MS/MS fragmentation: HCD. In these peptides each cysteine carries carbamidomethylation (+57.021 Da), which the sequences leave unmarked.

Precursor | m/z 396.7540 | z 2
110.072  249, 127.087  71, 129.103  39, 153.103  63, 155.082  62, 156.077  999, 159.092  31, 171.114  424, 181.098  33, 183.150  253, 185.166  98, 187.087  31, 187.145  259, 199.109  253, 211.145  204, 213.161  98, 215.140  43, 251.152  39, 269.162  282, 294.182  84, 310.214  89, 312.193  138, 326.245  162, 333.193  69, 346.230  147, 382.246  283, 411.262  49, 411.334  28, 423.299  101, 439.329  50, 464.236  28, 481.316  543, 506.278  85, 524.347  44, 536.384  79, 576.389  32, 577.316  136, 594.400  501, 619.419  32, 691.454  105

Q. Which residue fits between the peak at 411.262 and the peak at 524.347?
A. The difference is 113.085, which corresponds to leucine or isoleucine (L/I), residue mass 113.084.

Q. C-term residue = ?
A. Histidine, i.e. H.

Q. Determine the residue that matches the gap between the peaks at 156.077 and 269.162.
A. Between the peaks lies a gap of 113.085, matching leucine or isoleucine (L/I), for which the residue mass is 113.084.

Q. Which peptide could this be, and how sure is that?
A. TPLVLLH [0.99]

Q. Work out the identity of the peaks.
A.
* 110.072 = immonium H
* 156.077 = y1
* 171.114 = a2
* 181.098 = b2-18
* 183.150 = PL-28 internal
* 185.166 = LV-28 internal
* 199.109 = b2
* 211.145 = PL internal
* 213.161 = LV internal
* 251.152 = y2-18
* 269.162 = y2
* 294.182 = b3-18
* 310.214 = PLV internal
* 312.193 = b3
* 326.245 = LVL internal
* 346.230 = y6(2+)
* 382.246 = y3
* 411.262 = b4
* 423.299 = PLVL internal
* 439.329 = LVLL internal
* 481.316 = y4
* 524.347 = b5
* 536.384 = PLVLL internal
* 594.400 = y5
* 619.419 = b6-18
* 691.454 = y6

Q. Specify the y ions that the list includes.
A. y1, y2, y3, y4, y5 and y6.

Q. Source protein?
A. 1-acylglycerol-3-phosphate O-acyltransferase ABHD5 (ABHD5, Q8WTS1), residues 76 to 82.